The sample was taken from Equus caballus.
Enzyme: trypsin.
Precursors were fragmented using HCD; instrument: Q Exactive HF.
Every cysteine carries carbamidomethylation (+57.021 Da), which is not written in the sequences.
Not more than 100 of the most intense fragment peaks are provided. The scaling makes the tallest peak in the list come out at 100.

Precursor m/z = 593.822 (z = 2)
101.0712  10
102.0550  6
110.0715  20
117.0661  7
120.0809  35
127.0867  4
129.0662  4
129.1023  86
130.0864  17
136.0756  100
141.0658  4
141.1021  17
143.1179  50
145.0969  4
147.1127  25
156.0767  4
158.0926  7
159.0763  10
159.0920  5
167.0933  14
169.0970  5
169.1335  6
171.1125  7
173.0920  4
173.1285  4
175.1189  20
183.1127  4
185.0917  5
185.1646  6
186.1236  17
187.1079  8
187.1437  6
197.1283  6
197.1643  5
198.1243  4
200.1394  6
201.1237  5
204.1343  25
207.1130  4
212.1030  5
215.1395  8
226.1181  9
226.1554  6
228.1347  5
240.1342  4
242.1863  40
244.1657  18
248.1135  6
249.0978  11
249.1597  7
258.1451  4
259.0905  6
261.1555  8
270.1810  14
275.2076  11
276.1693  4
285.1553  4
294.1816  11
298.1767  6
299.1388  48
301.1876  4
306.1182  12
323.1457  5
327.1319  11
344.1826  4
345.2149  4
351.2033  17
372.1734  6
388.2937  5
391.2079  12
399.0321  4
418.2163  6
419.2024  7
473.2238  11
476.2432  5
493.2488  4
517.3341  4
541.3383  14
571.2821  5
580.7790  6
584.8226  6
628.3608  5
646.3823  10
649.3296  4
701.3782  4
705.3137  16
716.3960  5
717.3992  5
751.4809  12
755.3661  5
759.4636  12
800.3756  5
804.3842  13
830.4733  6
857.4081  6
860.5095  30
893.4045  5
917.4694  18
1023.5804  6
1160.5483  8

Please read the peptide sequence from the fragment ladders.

Taking the precursor at m/z 593.822 with its charge of 2+, we get a neutral mass of 1185.629 Da.

y series (read from the C-terminus; start 19.018, water plus a proton):
y1 147.1127: +128.0949 = K
y2 275.2076: +128.0949 = K
y3 388.2937: +113.0861 = L/I
y4 517.3341: +129.0404 = E
y5 646.3823: +129.0482 = E
y6 759.4636: +113.0813 = L/I
y7 860.5095: +101.0459 = T
y8 1023.5804: +163.0709 = Y
End of the y ladder to MH+: 163.06 = Y

Assigned peptide YYTLEEIKK, theoretical mass 1185.628 Da. These steps cannot tell L from I.

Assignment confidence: high
Fragment annotation: {"147.1127": "y1", "275.2076": "y2", "388.2937": "y3", "517.3341": "y4", "646.3823": "y5", "759.4636": "y6", "860.5095": "y7", "1023.5804": "y8", "327.1319": "b2", "129.1023": "y1-H2O", "130.0864": "y1-NH3", "628.3608": "y5-H2O", "299.1388": "a2", "584.8226": "precursor-H2O++", "344.1826": "internal TLE", "473.2238": "internal TLEE", "102.0550": "Imm-E", "136.0756": "Imm-Y"}